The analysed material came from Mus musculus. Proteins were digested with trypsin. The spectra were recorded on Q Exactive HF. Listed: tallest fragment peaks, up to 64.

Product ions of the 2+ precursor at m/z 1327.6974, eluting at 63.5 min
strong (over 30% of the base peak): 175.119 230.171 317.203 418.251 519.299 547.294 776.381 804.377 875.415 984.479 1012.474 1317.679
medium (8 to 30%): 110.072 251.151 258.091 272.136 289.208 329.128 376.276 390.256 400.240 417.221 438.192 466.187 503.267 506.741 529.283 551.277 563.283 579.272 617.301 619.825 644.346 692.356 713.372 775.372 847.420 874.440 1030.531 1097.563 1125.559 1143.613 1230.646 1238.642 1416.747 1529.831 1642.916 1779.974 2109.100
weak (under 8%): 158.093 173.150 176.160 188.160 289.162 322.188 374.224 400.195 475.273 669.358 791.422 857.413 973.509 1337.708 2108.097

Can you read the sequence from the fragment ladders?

With m/z 1327.6974 and charge 2+, the precursor has a neutral mass of 2653.380 Da.

For the y series, read from the C-terminus and start from water plus a proton (19.018):
y1 175.119: +156.101 = R
y2 289.162: +114.043 = N
y3 417.221: +128.059 = Q
y5 617.301: +200.080 = maybe A + E; order not shown
y7 775.372: +158.071 = maybe A + S, or G + T; order not shown
y8 874.440: +99.068 = V
y9 973.509: +99.069 = V
y10 1030.531: +57.022 = G
y11 1143.613: +113.082 = L/I
y12 1230.646: +87.033 = S
y13 1317.679: +87.033 = S
y14 1416.747: +99.068 = V
y15 1529.831: +113.084 = L/I
y16 1642.916: +113.085 = L/I
y17 1779.974: +137.058 = H
y? 2108.097: +328.123 = a gap that this step does not resolve
Going from the last y ion to the whole peptide (MH+): 546.29 = maybe M + W, after taking off the terminal +229.16; order not shown

Beginning at a proton (1.007), read the b ions from the N-terminus:
b1 317.203: +316.196 = S with the terminal +229.16
b2 418.251: +101.048 = T
b3 547.294: +129.043 = E
b4 644.346: +97.052 = P
b5 804.377: +160.031 = C(+57.02)
b6 875.415: +71.038 = A
b7 1012.474: +137.059 = H
b8 1125.559: +113.085 = L/I
b9 1238.642: +113.083 = L/I
b10 1337.708: +99.066 = V

Putting the steps together: (+229.16)-STEPC(+57.02)AHLLVSSLGVV[gap 158.071][gap 200.080]QNR. This is not a full sequence. Mass does not tell L from I, so L stands for either.

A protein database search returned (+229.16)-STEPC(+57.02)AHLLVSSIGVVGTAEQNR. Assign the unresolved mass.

158.071 Da is GT, whose residues add up to 158.069.
200.080 Da is AE, whose residues add up to 200.080.
Whole peptide: calculated 2653.370 Da, measured 2653.380.

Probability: 99%
Labelled peaks:
- Imm-H, 110.07
- y1-NH3, 158.09
- y1, 175.12
- whole tag, 230.17
- int HL, 251.15
- int PC(+57.02), 258.09
- y2-NH3, 272.14
- y2, 289.16
- a1, 289.21
- b1, 317.20
- int AHL, 322.19
- int PC(+57.02)A, 329.13
- a2, 390.26
- y3-NH3, 400.20
- b2-H2O, 400.24
- y3, 417.22
- b2, 418.25
- int PC(+57.02)AH, 466.19
- a3, 519.30
- b3-H2O, 529.28
- b3, 547.29
- int PC(+57.02)AHL, 579.27
- y5, 617.30
- b4, 644.35
- int PC(+57.02)AHLL, 692.36
- y7, 775.37
- a5, 776.38
- b5, 804.38
- a6, 847.42
- y8, 874.44
- b6, 875.42
- y9, 973.51
- a7, 984.48
- b7, 1012.47
- y10, 1030.53
- a8, 1097.56
- b8, 1125.56
- y11, 1143.61
- y12, 1230.65
- b9, 1238.64
- y13, 1317.68
- b10, 1337.71
- y14, 1416.75
- y15, 1529.83
- y16, 1642.92
- y17, 1779.97
- y20, 2108.10
- y20 isotope, 2109.10